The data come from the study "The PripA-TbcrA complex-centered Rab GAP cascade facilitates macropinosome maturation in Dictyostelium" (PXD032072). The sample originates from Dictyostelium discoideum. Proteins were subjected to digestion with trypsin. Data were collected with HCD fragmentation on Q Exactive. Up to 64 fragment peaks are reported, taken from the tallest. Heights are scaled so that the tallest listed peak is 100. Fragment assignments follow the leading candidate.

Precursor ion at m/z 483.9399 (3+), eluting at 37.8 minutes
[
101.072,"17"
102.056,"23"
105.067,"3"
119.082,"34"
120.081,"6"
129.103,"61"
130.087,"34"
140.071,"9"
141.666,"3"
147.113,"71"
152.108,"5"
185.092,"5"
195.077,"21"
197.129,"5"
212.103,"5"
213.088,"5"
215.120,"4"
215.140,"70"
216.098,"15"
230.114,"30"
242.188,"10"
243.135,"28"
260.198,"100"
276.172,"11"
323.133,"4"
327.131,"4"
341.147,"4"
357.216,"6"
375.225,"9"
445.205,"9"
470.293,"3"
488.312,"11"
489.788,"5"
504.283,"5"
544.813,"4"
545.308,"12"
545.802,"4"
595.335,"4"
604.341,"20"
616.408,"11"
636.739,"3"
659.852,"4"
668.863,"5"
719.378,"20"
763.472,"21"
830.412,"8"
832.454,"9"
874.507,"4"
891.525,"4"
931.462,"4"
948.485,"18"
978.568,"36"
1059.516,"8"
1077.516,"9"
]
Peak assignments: y1 = 147.113 | y2 = 260.198 | y3 = 375.225 | y4 = 488.312 | y5 = 616.408 | y6 = 763.472 | y7 = 891.525 | y8 = 978.568 | y8++ = 489.788 | y10++ = 604.341 | y11++ = 668.863 | b2 = 243.135 | y1-H2O = 129.103 | y1-NH3 = 130.087 | y2-H2O = 242.188 | y3-H2O = 357.216 | y4-H2O = 470.293 | y7-NH3 = 874.507 | y9-H2O++ = 544.813 | y9-NH3++ = 545.308 | y10-H2O++ = 595.335 | y11-H2O++ = 659.852 | a2 = 215.140 | internal-TQ-H2O = 212.103 | internal-QS = 216.098 | internal-TQ = 230.114 | internal-FK = 276.172 | internal-TQSQ = 445.205 | internal-FKLD = 504.283 | imm(Q) = 101.072 | imm(E) = 102.056 | imm(F) = 120.081
ID: LETQSQFKLDIK
Confidence: 99%
Modified residues: none | Elemental formula: C65H108N16O21 | Calculated mass: 1448.7875 Da | Error: +7.1 ppm | Taxon: Dictyostelium discoideum